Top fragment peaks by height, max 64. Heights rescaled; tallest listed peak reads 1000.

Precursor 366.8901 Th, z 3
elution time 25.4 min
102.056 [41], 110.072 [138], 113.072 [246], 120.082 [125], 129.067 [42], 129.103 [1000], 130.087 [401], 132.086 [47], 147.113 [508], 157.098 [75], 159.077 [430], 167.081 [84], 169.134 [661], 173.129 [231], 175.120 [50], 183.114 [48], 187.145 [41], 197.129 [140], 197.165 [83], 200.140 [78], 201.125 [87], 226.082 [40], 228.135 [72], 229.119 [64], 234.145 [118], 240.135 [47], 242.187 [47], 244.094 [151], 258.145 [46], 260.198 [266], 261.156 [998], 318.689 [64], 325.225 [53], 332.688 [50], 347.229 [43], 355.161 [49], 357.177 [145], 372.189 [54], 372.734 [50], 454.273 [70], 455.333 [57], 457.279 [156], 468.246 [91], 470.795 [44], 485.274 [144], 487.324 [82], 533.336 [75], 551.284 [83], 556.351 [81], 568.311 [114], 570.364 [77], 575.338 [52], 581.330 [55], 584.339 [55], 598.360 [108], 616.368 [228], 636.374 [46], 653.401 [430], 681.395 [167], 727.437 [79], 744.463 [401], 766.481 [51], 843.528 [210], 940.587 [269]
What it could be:
* ASPVKENILK | very high
Modified residues: none; Elemental formula: C49H87N13O15; Precursor mass error: +3.6 ppm; Matched intensity: 49%; Bonds covered: 8 of 9; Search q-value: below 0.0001; Source protein: M18 family aminopeptidase (HMPREF9195_00291, A0AA87NTB6); Order not fixed by the main ion series: A1-S2
Peaks accounted for: 147.113 (y1); 260.198 (y2); 187.145 (y3^2+); 487.324 (y4); 616.368 (y5); 744.463 (y6); 372.734 (y6^2+); 843.528 (y7); 940.587 (y8); 470.795 (y8^2+); 159.077 (b2); 129.103 (y1-H2O); 130.087 (y1-NH3); 242.187 (y2-H2O); 598.360 (y5-H2O); 727.437 (y6-NH3); 228.135 (a3); 325.225 (int(PVK)); 357.177 (int(ENI)); 372.189 (int(KEN)); 485.274 (int(KENI)); 568.311 (int(PVKEN)); 681.395 (int(PVKENI)); 102.056 (Imm-E)

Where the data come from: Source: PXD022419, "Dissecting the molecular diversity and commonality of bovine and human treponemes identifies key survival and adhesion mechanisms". The sample: material: cell pellet. The protein sample was treated with trypsin for digestion. Instrument: Q Exactive.